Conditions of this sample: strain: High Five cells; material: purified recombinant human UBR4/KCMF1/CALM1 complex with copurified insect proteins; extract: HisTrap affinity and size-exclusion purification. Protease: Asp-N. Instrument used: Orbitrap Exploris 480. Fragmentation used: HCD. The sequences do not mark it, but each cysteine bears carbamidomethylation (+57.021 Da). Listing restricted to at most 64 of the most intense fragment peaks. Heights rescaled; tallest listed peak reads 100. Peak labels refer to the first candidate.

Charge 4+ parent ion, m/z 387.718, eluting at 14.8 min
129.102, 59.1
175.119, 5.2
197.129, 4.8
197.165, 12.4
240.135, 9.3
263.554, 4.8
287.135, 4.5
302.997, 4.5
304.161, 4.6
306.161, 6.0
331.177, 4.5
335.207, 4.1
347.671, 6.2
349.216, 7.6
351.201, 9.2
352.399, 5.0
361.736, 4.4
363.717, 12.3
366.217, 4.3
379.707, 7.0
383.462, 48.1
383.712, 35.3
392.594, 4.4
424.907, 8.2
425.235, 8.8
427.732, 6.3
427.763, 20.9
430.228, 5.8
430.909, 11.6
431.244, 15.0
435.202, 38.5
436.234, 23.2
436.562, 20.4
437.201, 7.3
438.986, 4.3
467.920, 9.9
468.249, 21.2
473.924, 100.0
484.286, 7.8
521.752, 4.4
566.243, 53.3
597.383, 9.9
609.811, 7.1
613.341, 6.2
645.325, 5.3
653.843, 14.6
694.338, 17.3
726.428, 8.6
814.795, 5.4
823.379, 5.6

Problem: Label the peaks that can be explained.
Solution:
| m/z | ion |
|---|---|
| 304.161 | y2 |
| 435.202 | y3 |
| 566.243 | y4 |
| 694.338 | y5 |
| 347.671 | y5^2+ |
| 823.379 | y6 |
| 653.843 | y10^2+ |
| 436.234 | y10^3+ |
| 473.924 | y11^3+ |
| 597.383 | b5 |
| 427.763 | b7^2+ |
| 287.135 | y2-17 |
| 609.811 | y9-17^2+ |
| 645.325 | y10-17^2+ |
| 383.462 | precursor-17^4+ |
| 383.712 | precursor-17^4+ iso1 |

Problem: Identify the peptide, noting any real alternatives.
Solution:
- KLARQKEKMMRE (prob. 0.99)

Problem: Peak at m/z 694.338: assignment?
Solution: m/z 694.338: y5, the last 5 residues (KMMRE), charge 1+.